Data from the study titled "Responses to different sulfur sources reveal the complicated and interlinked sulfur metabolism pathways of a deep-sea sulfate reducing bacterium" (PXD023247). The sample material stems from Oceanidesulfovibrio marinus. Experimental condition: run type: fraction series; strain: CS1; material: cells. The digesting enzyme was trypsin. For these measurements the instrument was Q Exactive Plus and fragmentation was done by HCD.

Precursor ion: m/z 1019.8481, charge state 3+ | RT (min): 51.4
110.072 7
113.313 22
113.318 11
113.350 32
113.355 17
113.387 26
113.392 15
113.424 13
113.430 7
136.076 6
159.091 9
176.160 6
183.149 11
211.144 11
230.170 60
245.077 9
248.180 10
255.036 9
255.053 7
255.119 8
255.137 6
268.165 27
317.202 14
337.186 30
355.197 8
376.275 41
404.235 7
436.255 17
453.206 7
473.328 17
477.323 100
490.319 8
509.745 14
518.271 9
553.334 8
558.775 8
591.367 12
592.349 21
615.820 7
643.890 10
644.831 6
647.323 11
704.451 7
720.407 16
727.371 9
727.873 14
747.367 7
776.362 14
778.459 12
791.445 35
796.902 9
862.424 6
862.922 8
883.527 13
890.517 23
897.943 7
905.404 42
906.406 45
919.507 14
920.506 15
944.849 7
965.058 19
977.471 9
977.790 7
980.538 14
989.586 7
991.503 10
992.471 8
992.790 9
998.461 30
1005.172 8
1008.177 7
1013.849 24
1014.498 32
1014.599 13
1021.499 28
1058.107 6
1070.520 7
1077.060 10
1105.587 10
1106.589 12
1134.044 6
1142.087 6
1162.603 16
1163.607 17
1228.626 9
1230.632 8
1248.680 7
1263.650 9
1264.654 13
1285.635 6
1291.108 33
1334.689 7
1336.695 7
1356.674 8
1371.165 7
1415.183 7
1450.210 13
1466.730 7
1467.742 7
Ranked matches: none found